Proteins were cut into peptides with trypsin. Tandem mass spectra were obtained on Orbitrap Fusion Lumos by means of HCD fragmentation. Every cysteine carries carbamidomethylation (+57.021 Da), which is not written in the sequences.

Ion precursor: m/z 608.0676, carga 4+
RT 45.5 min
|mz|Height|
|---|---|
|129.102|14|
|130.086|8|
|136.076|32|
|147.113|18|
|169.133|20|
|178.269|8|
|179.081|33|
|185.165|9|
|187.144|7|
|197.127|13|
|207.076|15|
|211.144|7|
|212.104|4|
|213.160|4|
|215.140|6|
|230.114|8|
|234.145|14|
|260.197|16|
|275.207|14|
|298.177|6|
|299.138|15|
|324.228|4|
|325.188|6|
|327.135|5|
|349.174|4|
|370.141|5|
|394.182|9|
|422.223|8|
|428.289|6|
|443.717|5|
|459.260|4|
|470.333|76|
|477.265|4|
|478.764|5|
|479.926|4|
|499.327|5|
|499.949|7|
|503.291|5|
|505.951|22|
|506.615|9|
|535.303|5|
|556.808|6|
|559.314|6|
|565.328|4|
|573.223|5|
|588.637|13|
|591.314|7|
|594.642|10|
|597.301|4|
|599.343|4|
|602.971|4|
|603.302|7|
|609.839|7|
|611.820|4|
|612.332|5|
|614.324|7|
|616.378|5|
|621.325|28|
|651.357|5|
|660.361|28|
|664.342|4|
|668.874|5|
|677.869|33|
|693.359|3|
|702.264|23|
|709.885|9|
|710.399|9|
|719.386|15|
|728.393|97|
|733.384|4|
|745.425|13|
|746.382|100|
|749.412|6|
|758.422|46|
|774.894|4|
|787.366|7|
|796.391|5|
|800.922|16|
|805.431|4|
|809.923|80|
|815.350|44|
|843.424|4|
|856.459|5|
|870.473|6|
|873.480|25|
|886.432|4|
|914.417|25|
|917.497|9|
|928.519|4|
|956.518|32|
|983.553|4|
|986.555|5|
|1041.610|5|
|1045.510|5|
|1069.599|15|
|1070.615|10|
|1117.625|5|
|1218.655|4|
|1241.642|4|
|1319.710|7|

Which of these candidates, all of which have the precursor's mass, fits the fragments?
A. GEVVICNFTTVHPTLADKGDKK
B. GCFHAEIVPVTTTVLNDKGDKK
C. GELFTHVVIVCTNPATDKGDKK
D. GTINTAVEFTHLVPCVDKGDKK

B, peptide GCFHAEIVPVTTTVLNDKGDKK. Number of matched b and y ions: 3 for A, 16 for B, 2 for C and 2 for D.

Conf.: almost certain
Assignments: 147.113 y1; 275.207 y2; 917.497 y8; 459.260 y8++; 1117.625 y10; 559.314 y10++; 1218.655 y11; 609.839 y11++; 1319.710 y12; 660.361 y12++; 758.422 y14++; 505.951 y14+++; 573.223 b5; 702.264 b6; 815.350 b7; 914.417 b8; 129.102 y1-H2O; 130.086 y1-NH3; 651.357 y12-H2O++; 749.412 y14-H2O++; 298.177 internal PVT; 599.343 internal PVTTTV